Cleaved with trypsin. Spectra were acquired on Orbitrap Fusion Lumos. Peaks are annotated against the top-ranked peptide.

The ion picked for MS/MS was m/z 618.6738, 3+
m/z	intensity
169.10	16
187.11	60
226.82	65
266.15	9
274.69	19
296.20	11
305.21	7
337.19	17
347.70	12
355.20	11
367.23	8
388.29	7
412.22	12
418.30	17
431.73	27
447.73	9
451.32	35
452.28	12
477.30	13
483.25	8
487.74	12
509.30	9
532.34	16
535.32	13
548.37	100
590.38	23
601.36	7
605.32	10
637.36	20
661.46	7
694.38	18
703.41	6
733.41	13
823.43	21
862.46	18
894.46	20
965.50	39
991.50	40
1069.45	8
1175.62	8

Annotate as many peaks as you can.
y2 at 187.11, y4 at 355.20, b1 at 452.28, b2 at 509.30, b3 at 637.36, b4 at 694.38, b5 at 823.43, b6 at 894.46, b7 at 965.50, y2-H2O at 169.10, y4-H2O at 337.19, PAP internal at 266.15, PVV internal at 296.20, APVV internal at 367.23, PVVAPA internal at 535.32, cleaved tag at 305.21

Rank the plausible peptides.
(tmtpro)-FGQGEAAPVVAPAPAPA
Estimated confidence: 99%

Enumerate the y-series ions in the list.
y2 and y4.